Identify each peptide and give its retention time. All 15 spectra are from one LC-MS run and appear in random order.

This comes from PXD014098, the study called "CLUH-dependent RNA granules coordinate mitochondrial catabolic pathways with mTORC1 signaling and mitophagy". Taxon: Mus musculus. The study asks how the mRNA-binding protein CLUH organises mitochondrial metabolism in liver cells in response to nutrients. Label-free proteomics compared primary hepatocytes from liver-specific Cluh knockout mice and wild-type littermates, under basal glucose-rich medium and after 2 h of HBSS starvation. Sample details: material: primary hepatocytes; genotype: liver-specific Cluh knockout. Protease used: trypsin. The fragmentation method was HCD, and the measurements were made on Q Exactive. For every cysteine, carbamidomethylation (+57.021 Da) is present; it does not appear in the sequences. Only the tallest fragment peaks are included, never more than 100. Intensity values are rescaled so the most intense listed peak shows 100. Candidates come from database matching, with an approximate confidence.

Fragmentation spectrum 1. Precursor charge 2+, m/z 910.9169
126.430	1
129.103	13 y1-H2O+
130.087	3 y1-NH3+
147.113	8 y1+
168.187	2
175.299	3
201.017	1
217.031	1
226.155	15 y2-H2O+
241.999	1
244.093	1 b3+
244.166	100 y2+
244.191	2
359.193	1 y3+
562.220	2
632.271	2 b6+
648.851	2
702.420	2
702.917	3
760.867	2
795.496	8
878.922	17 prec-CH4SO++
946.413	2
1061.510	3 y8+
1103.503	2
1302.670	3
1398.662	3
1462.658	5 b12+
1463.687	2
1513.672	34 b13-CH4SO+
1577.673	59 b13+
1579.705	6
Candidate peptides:
- DAGM[Oxidation]QLQGYRYYDPK: 99%
tR = 79.0 min

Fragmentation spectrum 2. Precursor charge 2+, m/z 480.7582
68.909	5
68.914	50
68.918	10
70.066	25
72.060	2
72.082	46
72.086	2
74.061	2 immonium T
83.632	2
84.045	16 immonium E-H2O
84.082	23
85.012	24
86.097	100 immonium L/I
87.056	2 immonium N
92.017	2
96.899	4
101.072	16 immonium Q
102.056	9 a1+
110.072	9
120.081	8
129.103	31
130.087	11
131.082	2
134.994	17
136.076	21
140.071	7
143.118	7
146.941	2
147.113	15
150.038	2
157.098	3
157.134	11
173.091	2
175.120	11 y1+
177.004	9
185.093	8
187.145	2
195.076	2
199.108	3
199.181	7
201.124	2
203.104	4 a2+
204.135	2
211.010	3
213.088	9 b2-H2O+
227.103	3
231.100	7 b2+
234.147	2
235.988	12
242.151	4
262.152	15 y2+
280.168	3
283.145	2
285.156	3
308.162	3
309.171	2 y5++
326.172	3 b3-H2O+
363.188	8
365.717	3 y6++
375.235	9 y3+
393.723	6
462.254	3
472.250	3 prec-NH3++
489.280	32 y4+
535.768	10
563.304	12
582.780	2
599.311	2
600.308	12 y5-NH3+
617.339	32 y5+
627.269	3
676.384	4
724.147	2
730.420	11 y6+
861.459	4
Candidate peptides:
- ETIQNLSR: 99%
tR = 42.0 min

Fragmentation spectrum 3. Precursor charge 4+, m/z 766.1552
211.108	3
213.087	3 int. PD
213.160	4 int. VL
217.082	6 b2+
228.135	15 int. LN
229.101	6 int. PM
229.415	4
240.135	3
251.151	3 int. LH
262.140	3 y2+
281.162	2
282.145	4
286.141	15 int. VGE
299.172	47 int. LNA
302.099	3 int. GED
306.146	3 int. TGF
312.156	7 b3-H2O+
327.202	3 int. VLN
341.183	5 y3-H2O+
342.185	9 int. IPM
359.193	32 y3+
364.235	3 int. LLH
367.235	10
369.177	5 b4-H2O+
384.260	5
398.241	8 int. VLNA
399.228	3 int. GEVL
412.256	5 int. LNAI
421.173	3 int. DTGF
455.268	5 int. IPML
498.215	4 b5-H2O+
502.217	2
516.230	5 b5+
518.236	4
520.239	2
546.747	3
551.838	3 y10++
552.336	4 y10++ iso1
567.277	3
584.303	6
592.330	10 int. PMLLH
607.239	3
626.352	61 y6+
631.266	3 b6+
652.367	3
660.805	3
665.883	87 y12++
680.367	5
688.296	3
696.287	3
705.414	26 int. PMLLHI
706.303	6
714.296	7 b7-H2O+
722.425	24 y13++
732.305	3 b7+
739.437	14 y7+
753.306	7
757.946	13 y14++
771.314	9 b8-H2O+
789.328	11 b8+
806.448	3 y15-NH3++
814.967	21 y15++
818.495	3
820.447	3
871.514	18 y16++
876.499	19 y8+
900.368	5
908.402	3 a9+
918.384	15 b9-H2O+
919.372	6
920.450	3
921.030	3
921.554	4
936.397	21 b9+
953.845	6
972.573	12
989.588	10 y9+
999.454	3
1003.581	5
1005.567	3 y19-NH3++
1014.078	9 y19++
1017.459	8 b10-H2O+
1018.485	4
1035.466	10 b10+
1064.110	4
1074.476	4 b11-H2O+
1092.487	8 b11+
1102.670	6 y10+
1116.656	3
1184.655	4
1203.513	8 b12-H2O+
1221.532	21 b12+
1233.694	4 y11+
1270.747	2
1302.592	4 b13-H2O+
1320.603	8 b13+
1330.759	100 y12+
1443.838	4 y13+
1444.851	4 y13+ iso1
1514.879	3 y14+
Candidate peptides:
- ESLGEDTGFVGEVLNAIPMLLHIPGLPDK: 99%
tR = 228.5 min

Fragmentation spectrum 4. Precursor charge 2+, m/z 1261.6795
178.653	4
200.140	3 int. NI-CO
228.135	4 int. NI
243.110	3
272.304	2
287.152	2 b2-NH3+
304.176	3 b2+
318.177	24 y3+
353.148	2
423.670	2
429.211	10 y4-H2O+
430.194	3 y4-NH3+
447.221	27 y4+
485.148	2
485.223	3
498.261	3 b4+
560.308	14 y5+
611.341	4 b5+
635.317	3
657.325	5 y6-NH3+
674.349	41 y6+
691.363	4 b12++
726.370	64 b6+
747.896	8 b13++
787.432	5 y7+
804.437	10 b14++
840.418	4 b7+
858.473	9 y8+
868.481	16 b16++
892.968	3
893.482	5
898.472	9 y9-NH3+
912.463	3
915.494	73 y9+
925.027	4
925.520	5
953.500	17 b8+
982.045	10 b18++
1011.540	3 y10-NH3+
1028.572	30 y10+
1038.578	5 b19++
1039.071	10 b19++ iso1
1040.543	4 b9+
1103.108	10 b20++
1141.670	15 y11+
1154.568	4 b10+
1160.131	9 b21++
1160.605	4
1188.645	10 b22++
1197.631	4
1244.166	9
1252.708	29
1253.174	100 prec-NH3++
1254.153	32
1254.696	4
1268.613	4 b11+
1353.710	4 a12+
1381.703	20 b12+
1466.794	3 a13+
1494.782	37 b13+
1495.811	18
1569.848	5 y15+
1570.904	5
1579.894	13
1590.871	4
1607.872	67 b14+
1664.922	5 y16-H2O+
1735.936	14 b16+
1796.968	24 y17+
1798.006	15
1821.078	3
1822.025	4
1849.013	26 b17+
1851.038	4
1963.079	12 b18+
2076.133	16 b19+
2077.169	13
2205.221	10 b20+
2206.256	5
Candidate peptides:
- FRGHLDNISNNLLIGAINIENGK: 99%
tR = 158.6 min

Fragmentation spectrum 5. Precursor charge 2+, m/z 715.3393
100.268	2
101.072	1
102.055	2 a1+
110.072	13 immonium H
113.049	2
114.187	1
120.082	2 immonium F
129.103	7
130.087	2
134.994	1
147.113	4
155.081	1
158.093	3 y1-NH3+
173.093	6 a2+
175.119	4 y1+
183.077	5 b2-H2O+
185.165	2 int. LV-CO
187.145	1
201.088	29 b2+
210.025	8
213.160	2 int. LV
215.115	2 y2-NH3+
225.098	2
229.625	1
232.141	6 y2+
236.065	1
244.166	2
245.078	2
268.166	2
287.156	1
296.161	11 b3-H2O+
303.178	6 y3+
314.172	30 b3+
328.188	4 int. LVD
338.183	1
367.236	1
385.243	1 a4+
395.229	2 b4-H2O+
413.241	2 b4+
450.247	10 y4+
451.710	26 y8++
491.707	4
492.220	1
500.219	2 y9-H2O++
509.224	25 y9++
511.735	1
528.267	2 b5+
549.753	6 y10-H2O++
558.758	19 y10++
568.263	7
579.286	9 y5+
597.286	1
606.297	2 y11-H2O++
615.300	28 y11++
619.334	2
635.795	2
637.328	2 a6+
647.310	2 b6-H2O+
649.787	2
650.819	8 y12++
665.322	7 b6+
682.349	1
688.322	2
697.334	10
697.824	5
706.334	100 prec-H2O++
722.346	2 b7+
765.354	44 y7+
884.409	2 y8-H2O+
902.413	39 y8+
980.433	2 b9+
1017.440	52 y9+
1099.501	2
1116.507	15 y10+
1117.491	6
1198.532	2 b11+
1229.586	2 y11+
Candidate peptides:
- EALVDHGEEFAGR: 99%
tR = 66.7 min

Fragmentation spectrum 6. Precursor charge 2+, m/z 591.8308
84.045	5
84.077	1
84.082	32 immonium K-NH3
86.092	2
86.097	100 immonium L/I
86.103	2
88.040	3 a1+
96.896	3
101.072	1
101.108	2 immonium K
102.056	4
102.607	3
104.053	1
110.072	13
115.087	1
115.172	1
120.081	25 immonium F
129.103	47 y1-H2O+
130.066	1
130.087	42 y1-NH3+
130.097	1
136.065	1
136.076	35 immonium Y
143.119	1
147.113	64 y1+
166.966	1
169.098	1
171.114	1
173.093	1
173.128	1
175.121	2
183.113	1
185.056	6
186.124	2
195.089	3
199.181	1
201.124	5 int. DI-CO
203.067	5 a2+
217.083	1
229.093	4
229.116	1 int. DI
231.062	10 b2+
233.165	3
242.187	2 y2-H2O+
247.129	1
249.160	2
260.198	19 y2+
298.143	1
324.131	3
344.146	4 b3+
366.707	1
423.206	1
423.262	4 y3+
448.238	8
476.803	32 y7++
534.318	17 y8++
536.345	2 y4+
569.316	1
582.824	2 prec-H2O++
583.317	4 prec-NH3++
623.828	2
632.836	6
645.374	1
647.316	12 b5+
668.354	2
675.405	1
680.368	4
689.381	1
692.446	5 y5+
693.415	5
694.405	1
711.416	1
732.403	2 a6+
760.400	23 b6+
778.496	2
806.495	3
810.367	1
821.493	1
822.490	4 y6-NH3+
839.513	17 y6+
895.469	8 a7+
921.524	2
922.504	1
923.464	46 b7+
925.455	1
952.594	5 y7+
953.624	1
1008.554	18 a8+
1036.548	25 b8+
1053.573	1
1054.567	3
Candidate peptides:
- DDIFRIYIK: 99%
tR = 139.0 min

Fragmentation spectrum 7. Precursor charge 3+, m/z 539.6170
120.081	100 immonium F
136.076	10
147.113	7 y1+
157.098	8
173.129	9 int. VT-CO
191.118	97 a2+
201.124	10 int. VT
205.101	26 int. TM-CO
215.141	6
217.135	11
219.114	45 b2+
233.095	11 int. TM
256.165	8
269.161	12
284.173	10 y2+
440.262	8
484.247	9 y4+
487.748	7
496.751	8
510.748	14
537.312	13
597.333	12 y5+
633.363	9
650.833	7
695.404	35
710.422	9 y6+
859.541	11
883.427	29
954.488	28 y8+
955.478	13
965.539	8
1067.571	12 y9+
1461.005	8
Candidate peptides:
- AFVTMLDELLAEHK: 99%
tR = 197.1 min

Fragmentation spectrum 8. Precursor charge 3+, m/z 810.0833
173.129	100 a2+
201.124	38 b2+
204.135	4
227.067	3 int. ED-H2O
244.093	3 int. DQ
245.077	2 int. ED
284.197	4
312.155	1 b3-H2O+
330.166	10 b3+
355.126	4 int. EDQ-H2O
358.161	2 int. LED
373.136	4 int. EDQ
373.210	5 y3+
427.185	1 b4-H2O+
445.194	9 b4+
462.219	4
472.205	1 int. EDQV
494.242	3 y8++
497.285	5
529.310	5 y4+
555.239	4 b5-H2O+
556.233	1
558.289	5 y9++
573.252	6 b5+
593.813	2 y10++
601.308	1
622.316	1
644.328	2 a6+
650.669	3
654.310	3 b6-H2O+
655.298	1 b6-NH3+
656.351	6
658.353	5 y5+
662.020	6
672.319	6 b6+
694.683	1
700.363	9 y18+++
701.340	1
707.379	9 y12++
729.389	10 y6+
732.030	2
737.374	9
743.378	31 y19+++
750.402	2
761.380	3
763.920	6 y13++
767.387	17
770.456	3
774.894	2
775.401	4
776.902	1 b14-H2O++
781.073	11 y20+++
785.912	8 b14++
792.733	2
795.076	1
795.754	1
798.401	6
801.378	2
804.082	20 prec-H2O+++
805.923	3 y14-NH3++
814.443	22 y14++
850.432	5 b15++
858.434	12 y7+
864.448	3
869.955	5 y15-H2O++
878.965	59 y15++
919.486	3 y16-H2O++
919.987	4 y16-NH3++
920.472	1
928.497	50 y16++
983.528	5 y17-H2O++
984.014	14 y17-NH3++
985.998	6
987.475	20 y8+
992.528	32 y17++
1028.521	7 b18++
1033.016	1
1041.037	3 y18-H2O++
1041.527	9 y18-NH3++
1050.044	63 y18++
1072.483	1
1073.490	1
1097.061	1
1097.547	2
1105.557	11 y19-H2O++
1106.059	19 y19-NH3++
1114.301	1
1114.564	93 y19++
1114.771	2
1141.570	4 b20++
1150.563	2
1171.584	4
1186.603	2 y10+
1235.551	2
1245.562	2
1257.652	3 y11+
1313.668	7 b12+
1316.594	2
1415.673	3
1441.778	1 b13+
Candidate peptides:
- SLEDQVETLRAAKEEAERPEK: 99%
tR = 91.8 min

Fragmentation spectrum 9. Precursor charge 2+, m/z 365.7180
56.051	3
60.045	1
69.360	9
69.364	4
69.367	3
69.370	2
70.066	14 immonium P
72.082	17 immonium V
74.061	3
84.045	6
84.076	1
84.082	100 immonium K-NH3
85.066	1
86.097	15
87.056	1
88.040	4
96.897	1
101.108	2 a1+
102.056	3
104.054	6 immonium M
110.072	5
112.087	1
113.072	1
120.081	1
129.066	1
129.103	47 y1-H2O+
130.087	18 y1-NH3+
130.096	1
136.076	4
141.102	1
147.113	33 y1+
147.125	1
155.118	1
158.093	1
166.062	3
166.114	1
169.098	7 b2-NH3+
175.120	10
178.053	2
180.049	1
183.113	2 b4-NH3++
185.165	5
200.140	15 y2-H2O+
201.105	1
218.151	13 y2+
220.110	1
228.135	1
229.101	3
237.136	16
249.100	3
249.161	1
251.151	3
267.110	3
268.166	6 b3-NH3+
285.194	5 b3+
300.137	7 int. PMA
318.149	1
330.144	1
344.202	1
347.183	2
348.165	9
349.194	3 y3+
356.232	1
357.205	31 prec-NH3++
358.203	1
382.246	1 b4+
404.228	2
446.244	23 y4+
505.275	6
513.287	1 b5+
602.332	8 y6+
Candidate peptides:
- KGVPMAK: 99%
tR = 15.2 min

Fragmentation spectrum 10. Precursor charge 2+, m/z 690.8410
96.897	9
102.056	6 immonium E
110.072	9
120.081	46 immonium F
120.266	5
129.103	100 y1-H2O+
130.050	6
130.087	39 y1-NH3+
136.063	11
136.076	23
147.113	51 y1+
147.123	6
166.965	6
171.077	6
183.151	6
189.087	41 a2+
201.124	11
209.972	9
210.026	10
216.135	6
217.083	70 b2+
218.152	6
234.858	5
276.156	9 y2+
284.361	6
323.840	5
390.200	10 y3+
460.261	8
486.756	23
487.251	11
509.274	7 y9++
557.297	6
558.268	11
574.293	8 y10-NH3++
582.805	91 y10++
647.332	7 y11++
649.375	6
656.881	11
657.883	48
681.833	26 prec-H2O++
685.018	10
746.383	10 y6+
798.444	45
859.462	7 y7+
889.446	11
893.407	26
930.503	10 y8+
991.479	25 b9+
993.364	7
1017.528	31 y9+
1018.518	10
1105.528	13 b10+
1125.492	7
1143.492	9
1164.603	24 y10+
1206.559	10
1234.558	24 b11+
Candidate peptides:
- SEFSALRAENEK: 99%
tR = 54.2 min

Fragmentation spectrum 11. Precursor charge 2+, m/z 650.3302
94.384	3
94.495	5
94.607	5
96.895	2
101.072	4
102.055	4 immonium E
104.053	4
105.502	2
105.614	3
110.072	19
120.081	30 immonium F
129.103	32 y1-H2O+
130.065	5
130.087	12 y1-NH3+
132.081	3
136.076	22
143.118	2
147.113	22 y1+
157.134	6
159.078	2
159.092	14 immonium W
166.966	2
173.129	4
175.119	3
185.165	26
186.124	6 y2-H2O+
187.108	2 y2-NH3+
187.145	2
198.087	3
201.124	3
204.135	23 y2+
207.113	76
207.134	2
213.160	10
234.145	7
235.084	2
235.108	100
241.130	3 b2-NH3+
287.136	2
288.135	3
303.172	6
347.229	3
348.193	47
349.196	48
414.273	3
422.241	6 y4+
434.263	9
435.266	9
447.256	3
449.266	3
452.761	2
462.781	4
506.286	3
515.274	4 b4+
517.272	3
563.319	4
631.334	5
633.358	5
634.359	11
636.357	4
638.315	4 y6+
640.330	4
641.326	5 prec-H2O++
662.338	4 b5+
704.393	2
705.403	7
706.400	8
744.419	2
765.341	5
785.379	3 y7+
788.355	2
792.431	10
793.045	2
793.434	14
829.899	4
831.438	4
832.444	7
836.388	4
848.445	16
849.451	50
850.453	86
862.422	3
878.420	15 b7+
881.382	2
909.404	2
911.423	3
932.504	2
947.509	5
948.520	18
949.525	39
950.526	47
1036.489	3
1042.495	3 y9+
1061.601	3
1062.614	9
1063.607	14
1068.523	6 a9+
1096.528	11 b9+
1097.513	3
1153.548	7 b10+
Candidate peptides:
- TRAWFSEAFGK: 99%
tR = 109.9 min

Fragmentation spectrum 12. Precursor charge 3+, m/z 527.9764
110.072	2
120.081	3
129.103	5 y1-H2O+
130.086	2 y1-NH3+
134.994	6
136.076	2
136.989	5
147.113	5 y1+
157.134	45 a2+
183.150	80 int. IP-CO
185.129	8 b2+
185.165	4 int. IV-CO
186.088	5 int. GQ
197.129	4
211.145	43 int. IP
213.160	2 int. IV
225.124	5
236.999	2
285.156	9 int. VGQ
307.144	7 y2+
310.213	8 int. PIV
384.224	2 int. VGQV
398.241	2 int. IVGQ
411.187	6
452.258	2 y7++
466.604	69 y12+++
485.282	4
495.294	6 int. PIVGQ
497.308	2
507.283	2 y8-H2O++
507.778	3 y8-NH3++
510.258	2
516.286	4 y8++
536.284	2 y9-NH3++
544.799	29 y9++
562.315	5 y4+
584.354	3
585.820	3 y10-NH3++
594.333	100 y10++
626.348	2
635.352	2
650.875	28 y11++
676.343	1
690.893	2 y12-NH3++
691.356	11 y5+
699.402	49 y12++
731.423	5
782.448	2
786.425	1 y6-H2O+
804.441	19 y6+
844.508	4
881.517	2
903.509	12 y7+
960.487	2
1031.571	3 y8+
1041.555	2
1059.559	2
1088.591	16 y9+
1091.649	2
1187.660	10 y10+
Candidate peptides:
- AIPIVGQVLERVCK: 99%
tR = 167.2 min

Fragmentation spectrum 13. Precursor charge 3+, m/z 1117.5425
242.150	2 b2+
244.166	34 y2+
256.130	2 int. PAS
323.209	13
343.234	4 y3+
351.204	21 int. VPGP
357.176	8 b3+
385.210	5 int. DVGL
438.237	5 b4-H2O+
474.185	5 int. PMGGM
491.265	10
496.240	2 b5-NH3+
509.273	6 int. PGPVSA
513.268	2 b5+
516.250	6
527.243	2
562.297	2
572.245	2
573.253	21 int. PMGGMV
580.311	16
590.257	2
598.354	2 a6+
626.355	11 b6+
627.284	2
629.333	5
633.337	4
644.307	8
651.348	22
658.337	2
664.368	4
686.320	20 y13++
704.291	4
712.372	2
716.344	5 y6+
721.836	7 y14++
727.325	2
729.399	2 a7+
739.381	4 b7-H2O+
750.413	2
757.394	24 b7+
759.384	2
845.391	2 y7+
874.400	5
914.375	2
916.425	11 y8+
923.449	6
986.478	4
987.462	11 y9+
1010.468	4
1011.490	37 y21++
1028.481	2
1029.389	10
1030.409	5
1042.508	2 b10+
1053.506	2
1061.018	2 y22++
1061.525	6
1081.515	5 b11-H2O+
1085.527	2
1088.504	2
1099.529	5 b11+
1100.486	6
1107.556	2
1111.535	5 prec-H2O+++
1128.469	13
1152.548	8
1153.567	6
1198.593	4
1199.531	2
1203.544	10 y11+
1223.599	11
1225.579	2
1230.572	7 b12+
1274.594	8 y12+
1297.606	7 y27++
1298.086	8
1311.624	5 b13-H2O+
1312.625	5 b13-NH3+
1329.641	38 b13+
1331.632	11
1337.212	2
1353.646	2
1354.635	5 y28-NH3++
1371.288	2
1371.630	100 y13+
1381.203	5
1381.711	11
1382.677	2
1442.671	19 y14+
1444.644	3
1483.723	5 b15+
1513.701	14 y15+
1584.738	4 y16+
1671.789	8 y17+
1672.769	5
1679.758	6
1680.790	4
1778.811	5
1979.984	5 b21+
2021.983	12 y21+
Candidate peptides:
- IQDVGLMPMGGMVPGPVSAAAPASEAAEEEDVPK: 99%
tR = 185.4 min

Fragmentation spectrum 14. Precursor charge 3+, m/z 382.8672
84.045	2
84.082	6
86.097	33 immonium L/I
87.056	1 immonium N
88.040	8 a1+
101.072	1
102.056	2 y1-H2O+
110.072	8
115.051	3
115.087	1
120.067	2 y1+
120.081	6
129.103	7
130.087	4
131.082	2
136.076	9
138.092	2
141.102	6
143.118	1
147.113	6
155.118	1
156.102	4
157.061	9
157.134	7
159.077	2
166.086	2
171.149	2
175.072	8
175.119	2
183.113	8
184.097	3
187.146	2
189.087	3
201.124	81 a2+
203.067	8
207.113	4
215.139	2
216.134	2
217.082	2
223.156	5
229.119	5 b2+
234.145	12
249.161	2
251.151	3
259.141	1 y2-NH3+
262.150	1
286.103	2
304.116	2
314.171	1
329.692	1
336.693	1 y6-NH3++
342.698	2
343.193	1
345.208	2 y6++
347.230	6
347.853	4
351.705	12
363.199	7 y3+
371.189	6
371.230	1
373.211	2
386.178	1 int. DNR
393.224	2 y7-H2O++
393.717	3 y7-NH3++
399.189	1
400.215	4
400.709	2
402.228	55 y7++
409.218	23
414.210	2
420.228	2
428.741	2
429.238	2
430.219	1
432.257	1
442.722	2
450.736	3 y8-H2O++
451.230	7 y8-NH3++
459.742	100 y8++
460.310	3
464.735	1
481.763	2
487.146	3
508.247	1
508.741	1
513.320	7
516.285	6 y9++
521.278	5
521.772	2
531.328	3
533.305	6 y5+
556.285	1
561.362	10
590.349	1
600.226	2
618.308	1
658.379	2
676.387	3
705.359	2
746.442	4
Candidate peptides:
- DLDNRGLSRT: 99%
tR = 33.5 min

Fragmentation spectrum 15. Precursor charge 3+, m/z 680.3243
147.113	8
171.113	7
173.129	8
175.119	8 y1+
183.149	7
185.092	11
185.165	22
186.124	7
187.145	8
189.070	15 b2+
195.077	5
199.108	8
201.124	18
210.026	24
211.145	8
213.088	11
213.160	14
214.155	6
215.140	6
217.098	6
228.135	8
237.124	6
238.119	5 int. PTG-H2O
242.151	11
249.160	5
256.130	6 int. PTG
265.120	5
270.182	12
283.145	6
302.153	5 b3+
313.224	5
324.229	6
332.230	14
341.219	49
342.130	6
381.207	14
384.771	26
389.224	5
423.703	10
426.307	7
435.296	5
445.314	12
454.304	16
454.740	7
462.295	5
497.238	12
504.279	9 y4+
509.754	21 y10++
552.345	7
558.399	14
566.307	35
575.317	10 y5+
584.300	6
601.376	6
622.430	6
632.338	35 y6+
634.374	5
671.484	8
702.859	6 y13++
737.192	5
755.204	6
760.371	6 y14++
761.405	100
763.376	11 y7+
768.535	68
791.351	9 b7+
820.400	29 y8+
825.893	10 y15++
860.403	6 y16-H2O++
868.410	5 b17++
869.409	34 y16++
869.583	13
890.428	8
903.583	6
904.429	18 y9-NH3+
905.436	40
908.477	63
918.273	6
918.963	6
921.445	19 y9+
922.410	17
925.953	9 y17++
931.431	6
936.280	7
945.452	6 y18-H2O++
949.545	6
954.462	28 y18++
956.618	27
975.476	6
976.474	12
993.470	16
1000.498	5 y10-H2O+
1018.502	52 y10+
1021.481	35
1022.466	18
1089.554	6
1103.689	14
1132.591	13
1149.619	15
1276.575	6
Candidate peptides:
- MGLSMDRMVPTGMGASLER: 99%
tR = 143.9 min